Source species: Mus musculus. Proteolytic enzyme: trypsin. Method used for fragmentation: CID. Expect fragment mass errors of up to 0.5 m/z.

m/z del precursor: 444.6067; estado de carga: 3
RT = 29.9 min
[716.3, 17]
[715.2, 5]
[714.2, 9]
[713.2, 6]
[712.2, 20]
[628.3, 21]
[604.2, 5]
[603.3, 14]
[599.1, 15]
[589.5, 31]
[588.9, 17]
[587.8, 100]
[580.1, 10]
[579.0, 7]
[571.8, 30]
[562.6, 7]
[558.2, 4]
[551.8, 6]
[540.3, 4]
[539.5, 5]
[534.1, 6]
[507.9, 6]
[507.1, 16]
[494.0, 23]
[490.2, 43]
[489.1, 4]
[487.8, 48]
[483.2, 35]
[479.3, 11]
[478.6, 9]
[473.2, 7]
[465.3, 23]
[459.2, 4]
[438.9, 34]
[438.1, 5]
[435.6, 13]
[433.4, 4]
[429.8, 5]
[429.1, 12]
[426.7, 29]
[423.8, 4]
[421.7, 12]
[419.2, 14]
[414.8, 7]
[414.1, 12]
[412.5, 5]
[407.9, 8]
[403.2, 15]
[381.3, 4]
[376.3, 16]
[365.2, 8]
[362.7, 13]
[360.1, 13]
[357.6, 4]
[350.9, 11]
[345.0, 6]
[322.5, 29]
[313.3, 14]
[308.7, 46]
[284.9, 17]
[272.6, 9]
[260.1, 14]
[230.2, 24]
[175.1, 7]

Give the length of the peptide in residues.
7 residues long.

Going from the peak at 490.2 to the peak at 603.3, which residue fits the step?
With a residue mass of 113.1, leucine or isoleucine (L/I) matches the gap of 113.1.

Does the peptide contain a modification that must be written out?
Yes, list a TMT 6/10/11-plex tag on the N-terminus and a TMT 6/10/11-plex tag on K7.

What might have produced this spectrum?
[TMT6plex]-DRDLINK[TMT6plex]
Chance of being right: 95%

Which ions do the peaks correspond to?
376.3	y1
490.2	y2
603.3	y3
716.3	y4
345.0	b1
308.7	b3^2+
365.2	b4^2+
421.7	b5^2+
478.6	b6^2+
483.2	b2-H2O
599.1	b3-NH3
438.9	prec-H2O^3+
604.2	y3 isotope

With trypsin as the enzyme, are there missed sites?
1 skipped, after R2.

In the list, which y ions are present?
y1, y2, y3 and y4.

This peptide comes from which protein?
Osmosensitive cation channel TMEM63C (Tmem63c, Q8CBX0), residues 116 to 122.